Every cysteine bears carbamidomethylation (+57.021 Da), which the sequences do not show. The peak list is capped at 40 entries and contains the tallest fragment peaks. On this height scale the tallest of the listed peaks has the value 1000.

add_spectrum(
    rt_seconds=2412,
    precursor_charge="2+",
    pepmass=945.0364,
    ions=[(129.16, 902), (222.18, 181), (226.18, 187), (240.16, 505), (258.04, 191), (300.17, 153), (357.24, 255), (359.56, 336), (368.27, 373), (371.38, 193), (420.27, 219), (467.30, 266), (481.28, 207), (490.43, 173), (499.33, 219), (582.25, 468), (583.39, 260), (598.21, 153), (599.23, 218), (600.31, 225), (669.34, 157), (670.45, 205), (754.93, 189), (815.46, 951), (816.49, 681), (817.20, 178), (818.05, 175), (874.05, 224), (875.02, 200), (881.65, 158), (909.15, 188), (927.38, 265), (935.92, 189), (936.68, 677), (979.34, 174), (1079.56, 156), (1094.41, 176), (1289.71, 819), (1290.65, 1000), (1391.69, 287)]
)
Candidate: EKKLTPITYPQGLAMAK - 0.90
Formula: C86H145N21O24S | Error: +4.8 ppm | Bonds covered: 6 of 16 | Neutral mass: 1888.058 Da
Peak identities: 129.16 (y1-H2O) | 240.16 (b2-H2O) | 258.04 (b2) | 368.27 (b3-H2O) | 420.27 (y4) | 481.28 (b4-H2O) | 499.33 (b4) | 582.25 (b5-H2O) | 600.31 (b5) | 815.46 (y8) | 935.92 (precursor-H2O 2+) | 1079.56 (y10) | 1289.71 (y12)

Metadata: Organism(s): Sus scrofa domesticus. Conditions of this sample: strain: Duroc; material: seminal plasma extracellular vesicles; method: nano-LC C18, Orbitrap Fusion Lumos, positive mode, data-dependent acquisition. Proteins were subjected to digestion with trypsin. Tandem mass spectra were obtained by HCD. The fragment scans are low resolution (about ±0.5 m/z).